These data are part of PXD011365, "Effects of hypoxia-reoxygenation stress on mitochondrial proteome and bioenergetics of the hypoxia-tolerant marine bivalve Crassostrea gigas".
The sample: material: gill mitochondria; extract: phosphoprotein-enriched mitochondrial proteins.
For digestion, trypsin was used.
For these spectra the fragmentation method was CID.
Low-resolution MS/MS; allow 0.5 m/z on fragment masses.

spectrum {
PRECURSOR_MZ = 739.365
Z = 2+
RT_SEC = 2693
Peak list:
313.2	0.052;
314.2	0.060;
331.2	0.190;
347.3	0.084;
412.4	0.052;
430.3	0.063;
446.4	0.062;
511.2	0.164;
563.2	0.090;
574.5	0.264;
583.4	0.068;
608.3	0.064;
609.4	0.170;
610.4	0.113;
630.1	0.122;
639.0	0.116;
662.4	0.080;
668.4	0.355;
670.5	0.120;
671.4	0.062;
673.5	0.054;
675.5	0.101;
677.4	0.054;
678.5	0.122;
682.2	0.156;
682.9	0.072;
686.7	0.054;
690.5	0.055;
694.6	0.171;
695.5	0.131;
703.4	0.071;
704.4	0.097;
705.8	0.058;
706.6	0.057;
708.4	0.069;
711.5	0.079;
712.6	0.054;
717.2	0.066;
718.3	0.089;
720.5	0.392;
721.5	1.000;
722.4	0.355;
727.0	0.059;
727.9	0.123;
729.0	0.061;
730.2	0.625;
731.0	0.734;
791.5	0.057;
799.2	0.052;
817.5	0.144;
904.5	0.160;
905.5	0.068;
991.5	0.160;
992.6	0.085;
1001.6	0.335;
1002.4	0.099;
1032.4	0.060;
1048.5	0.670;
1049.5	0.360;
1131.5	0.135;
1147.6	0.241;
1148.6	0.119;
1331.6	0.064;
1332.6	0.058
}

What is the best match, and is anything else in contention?
NSEVGSSFSHVTVK
Conf.: 0.99
Alternatives: n/a

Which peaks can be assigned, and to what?
313.2	b3-H2O
314.2	b3-NH3
331.2	b3
347.3	y3
412.4	b4-H2O
430.3	b4
446.4	y4
574.5	y11 2+
583.4	y5
630.1	y12-H2O 2+
639.0	y12 2+
670.5	y6
671.4	y6 13C
730.2	precursor-H2O 2+
817.5	y7
904.5	y8
905.5	y8 13C
991.5	y9
992.6	y9 13C
1032.4	b10
1048.5	y10
1049.5	y10 13C
1131.5	b11
1147.6	y11
1148.6	y11 13C
1331.6	b13
1332.6	b13 13C

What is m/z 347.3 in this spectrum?
m/z 347.3, ion y3, the last 3 residues (TVK), charge 1+.

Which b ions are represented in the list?
b3, b4, b10, b11 and b13.

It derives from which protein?
SEA domain-containing protein (A0A8W8IY06), residues 369 to 382; it is shared, with other genes numbering 1.

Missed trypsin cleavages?
Missed sites: 0.